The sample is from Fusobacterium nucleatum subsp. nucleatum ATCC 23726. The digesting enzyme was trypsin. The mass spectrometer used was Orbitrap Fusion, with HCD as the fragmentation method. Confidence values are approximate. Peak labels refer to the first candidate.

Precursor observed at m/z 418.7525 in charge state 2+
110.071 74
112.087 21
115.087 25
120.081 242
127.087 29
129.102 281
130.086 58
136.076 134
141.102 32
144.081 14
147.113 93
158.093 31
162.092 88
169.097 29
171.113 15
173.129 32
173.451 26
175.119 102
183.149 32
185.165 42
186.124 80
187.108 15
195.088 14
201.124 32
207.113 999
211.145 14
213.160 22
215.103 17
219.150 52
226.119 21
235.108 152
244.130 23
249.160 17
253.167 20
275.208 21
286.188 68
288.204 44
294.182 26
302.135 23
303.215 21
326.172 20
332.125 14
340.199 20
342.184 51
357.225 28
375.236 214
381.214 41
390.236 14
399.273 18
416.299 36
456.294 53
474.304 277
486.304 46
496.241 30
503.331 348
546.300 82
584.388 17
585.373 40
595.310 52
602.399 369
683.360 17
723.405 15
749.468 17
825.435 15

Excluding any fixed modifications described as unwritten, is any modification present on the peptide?
The answer is no.

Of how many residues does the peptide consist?
Residues: 7.

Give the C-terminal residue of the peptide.
Lysine, K.

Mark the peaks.
- y1 +K, 147.113
- y2 +R, 303.215
- y3 +L, 416.299
- y4 +S, 503.331
- y5 +V, 602.399
- y6 +F, 749.468
- y6^2, 375.236
- b2 +SF, 235.108
- y1-18, 129.102
- y1-17, 130.086
- y2-17, 286.188
- y3-17, 399.273
- y4-17, 486.304
- y5-18, 584.388
- y5-17, 585.373
- a2, 207.113
- internal VS-18, 169.097
- internal SL-28, 173.129
- internal VS, 187.108
- internal SL, 201.124
- internal SLR, 357.225
- internal VSLR, 456.294
- imm R-17, 112.087
- imm F, 120.081

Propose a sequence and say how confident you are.
SFVSLRK, firm, 99%

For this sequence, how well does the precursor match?
With a calculated m/z of 418.7531, the error comes to -1.4 ppm.

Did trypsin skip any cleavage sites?
The missed-cleavage count is 1, with no cut after R6.